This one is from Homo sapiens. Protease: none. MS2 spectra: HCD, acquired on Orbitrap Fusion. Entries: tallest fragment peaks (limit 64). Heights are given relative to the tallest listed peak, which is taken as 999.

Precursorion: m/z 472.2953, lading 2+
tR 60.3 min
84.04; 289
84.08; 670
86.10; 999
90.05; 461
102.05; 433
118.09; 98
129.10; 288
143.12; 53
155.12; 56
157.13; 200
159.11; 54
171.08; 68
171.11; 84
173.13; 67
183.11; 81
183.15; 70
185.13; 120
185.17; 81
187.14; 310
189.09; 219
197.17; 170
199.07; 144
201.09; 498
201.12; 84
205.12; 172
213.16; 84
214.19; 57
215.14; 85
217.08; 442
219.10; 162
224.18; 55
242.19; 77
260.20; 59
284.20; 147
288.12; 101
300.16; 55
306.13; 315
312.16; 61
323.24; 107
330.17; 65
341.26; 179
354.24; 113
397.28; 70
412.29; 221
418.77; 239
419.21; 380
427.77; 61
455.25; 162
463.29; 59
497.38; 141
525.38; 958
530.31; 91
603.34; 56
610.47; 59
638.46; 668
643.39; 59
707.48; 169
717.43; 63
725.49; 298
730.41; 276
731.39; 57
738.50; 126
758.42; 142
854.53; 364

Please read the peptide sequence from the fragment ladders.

The precursor is at m/z 472.2953, its charge is 2+, and its neutral mass is 942.576 Da.

Reading from the C-terminal end, the y series starts at water plus a proton (19.018):
y1 90.05: +71.03 = A
y2 219.10: +129.05 = E
y3 306.13: +87.03 = S
y4 419.21: +113.08 = L/I
y6 603.34: +184.13 = a gap, perhaps A + L/I
Remaining mass between the last y ion and MH+: 340.24 = a gap of unknown composition

b ladder (N-terminus first), start = proton (1.007):
b2 242.19: +241.18 = a gap, perhaps K + L/I
b3 341.26: +99.07 = V
b4 412.29: +71.03 = A
b5 525.38: +113.09 = L/I
b6 638.46: +113.08 = L/I
b7 725.49: +87.03 = S
b8 854.53: +129.04 = E
Interval from the last b ion to the full peptide (MH+ less H2O): 71.04 = A

Putting the steps together: {241.18}VALLSEA. This is not a full sequence. Mass does not tell L from I, so L stands for either.

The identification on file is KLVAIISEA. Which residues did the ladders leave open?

Gap 241.18 -> KL (241.179)
Its calculated mass is 942.575 Da, and the precursor gives 942.576.

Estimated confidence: 99%
Fragment matches: 90.05 (y1); 219.10 (y2); 306.13 (y3); 419.21 (y4); 603.34 (y6); 242.19 (b2); 341.26 (b3); 412.29 (b4); 525.38 (b5); 638.46 (b6); 725.49 (b7); 854.53 (b8); 427.77 (b8 2+); 201.09 (y2-H2O); 288.12 (y3-H2O); 224.18 (b2-H2O); 323.24 (b3-H2O); 707.48 (b7-H2O); 354.24 (b7-H2O 2+); 418.77 (b8-H2O 2+); 214.19 (a2); 497.38 (a5); 610.47 (a6); 463.29 (precursor-H2O 2+); 143.12 (int VA-CO); 157.13 (int AI-CO); 171.11 (int VA); 173.13 (int IS-CO); 183.11 (int IS-H2O); 185.13 (int AI); 185.17 (int LV-CO); 189.09 (int SE-CO); 199.07 (int SE-H2O); 201.12 (int IS); 213.16 (int LV); 217.08 (int SE); 284.20 (int LVA); 312.16 (int ISE-H2O); 330.17 (int ISE); 397.28 (int LVAI); 84.04 (immonium E-H2O); 84.08 (immonium K-NH3); 86.10 (immonium L/I); 102.05 (immonium E)